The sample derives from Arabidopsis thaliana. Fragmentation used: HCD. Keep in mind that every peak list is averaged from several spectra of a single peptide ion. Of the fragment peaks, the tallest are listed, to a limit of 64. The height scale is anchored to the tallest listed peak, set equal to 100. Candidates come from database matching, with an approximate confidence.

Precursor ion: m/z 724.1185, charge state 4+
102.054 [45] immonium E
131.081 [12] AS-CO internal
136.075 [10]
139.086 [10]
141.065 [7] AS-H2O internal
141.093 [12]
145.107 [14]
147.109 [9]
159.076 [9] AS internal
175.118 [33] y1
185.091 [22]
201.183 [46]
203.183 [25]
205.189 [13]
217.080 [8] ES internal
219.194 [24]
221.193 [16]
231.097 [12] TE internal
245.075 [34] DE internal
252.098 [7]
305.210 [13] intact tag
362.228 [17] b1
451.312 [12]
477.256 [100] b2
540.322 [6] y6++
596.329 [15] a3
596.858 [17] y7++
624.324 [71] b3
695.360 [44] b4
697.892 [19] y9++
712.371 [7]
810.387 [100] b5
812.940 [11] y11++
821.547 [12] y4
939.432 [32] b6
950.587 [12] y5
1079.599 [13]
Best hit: [iTRAQ8plex]-GDFADEASATTESDIEETLK[iTRAQ8plex]R
Match probability: 99%
Calculated mass: 2892.4450 Da
Bond coverage: 13 of 20
Taxon: Arabidopsis thaliana
Residues the ladder does not order: A7-T10, T11-E12, S13-D14, T18-K20